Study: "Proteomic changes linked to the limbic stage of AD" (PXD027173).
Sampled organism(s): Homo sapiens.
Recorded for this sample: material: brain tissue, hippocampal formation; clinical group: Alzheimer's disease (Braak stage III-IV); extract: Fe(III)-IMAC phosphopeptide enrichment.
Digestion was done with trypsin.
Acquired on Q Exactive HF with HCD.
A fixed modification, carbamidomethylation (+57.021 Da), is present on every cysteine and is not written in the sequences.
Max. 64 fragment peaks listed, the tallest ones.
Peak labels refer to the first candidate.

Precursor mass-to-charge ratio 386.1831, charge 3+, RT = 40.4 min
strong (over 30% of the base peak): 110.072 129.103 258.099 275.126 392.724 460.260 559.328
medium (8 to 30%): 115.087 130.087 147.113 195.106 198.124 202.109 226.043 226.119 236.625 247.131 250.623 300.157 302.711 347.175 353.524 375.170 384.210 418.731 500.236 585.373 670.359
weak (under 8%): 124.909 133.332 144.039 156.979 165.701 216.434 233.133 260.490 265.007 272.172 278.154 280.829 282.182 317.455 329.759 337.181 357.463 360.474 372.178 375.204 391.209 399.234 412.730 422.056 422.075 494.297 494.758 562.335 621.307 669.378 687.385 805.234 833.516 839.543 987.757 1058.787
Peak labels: 147.113 -> y1 | 278.154 -> y2 | 275.126 -> b2 | 372.178 -> b3 | 500.236 -> b4 | 250.623 -> b4 2+ | 300.157 -> b5 2+ | 129.103 -> y1-H2O | 130.087 -> y1-NH3 | 347.175 -> y3-H3PO4 | 460.260 -> y4-H3PO4 | 559.328 -> y5-H3PO4 | 687.385 -> y6-H3PO4 | 392.724 -> y7-H3PO4 2+ | 391.209 -> b7-H3PO4 2+ | 247.131 -> a2 | 353.524 -> precursor-H3PO4 3+ | 198.124 -> internal PQ-CO | 226.119 -> internal PQ | 110.072 -> immonium H
Suggested sequence: HHPQVLS(ph)MK (very strong, 99%)
Mods: phosphorylation on S7
Molecular formula: C47H78N15O15PS
Theoretical neutral mass: 1155.5260 Da
Mass error: +1.3 ppm
Bond coverage: 6 of 8
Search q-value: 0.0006
From protein: Bifunctional purine biosynthesis protein ATIC (ATIC, P31939)
Organism: Homo sapiens
Order not shown by the fragments: L6-S7